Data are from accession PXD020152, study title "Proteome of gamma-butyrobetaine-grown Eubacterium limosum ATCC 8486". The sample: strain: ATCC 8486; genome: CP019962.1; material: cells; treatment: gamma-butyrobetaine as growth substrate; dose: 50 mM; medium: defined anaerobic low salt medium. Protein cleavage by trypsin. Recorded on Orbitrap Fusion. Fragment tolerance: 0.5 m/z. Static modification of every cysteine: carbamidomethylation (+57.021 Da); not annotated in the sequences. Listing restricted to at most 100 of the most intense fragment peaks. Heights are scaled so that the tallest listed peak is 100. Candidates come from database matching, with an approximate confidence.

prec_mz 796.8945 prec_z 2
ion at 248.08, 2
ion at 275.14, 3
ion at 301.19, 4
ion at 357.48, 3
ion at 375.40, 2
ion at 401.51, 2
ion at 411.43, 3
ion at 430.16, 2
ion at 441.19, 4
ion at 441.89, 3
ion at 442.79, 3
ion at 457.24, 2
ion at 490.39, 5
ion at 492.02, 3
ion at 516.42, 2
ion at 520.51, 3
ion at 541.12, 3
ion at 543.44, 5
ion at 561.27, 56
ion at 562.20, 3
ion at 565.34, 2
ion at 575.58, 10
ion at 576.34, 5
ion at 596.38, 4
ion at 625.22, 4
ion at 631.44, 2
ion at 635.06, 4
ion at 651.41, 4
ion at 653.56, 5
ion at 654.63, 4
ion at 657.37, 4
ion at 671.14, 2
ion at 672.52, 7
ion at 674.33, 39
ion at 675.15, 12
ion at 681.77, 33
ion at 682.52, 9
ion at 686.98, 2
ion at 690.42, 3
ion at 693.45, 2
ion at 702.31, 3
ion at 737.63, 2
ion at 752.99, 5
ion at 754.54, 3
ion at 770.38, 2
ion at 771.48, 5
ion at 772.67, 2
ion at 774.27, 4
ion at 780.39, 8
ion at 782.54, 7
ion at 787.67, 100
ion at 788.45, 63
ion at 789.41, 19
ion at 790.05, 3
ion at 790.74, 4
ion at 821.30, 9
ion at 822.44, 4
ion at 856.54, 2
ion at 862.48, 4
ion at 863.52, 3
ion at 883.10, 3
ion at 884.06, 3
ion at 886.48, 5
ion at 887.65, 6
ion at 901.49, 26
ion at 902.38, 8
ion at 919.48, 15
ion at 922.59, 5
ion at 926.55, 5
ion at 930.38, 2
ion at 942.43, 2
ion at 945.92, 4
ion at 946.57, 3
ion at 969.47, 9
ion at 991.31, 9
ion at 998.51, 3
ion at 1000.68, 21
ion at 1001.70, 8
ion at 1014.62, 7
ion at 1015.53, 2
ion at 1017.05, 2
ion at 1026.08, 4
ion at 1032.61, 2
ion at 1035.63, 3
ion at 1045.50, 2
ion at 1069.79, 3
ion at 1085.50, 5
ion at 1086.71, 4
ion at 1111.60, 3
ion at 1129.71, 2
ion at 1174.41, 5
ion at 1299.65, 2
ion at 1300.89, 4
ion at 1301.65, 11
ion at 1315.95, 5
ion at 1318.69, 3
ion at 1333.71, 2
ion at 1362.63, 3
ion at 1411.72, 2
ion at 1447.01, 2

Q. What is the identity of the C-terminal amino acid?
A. K (lysine).

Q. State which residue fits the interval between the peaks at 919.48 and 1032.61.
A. Gap of 113.13 observed, consistent with residue mass 113.08 for leucine or isoleucine (L/I).

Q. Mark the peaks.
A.
y3: 375.40
y4: 490.39
y5: 561.27
y6: 674.33
y8: 886.48
y9: 1000.68
y10: 1129.71
b8: 919.48
b9: 1032.61
b12: 1333.71
y6-NH3: 657.37
y10-H2O: 1111.60
b2-H2O: 275.14
b6-NH3: 690.42
b8-H2O: 901.49
b9-H2O: 1014.62
b10-H2O: 1085.50
y5 M+1: 562.20
y6 M+1: 675.15
b8-H2O M+1: 902.38
y9 M+1: 1001.70

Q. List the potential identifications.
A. EYGNENVIIADDIK, 99%

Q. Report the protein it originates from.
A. G5 domain-containing protein (B2M23_10575, A0AAC9W3D7), residues 93 to 106 (shared; other genes: 2).

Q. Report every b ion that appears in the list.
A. b8, b9 and b12.